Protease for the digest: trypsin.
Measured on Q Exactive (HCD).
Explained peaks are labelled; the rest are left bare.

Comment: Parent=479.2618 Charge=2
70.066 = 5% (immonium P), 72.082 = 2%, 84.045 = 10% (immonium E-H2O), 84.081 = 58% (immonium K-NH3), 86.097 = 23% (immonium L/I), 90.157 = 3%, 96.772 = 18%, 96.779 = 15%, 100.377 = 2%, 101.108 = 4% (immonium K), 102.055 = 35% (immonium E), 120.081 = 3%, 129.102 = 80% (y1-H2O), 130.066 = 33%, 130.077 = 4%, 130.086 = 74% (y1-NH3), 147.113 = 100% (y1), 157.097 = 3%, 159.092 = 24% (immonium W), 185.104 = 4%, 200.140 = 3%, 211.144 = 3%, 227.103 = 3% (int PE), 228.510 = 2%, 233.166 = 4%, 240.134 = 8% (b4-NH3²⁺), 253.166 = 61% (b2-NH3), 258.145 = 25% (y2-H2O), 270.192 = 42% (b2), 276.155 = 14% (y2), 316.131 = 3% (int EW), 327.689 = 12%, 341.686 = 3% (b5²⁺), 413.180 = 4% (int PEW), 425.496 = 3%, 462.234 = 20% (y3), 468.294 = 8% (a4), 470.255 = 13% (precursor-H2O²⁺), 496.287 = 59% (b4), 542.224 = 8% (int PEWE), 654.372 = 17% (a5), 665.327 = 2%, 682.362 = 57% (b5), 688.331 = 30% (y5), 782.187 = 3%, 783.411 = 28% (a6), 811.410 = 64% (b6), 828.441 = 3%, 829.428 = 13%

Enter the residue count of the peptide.
7 amino acid residues.

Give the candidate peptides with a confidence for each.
{"LRPEWEK": "95%"}

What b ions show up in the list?
b2, b4, b5 and b6.

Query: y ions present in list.
y1, y2, y3 and y5.